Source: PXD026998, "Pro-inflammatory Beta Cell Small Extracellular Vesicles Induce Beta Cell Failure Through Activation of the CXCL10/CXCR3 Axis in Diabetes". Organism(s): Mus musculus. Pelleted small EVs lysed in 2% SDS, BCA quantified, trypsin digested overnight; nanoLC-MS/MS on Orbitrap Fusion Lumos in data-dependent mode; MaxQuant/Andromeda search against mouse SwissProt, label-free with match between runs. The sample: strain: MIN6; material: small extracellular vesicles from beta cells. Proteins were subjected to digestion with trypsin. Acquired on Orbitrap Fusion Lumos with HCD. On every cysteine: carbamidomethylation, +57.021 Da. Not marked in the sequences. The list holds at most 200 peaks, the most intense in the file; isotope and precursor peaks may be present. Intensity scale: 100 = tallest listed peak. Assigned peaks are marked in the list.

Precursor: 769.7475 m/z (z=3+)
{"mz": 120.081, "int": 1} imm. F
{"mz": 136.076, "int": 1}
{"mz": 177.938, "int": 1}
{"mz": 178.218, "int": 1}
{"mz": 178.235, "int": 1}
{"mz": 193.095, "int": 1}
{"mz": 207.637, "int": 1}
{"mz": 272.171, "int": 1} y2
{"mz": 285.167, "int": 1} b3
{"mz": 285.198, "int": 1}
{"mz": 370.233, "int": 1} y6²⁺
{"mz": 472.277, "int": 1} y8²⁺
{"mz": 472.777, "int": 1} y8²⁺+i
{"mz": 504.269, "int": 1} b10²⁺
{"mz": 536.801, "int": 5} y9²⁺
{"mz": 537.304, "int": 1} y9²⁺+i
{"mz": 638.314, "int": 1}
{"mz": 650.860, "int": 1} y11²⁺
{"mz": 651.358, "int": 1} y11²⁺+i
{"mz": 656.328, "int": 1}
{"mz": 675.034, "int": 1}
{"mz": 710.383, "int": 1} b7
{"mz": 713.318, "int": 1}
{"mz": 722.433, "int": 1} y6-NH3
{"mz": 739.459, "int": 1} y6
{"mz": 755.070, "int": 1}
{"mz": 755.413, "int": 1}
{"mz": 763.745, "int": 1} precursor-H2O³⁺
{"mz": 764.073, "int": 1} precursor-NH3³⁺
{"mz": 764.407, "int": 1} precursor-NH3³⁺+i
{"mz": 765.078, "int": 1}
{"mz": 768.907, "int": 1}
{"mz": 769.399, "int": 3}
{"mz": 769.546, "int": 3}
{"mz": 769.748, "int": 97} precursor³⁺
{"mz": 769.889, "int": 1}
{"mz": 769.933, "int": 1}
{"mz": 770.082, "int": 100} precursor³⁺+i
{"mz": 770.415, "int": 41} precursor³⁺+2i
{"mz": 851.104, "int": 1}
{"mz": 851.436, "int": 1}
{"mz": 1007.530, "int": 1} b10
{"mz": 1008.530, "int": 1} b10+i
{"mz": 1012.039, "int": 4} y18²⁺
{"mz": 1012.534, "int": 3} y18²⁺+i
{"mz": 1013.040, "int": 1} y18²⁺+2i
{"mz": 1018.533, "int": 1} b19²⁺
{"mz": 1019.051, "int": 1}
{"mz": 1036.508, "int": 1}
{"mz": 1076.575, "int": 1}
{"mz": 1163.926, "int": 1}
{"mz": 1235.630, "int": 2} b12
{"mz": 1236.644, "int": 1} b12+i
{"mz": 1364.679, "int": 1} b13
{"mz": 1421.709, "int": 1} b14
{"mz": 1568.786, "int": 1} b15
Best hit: AGRPVQTPAEIDEGFPLTRPR, 0.90
PTMs: none | Molecular formula: C101H163N31O31 | Calculated monoisotopic mass: 2306.2131 Da | Precursor mass error: +3.3 ppm | Intensity explained: 93% | Bond coverage: 8 of 20 | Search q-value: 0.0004 | Measured neutral mass: 2306.221 Da | Residues the ladder does not order: A1-R3, P4-T7, P8-E10, I11-D12, P16-R19, P20-R21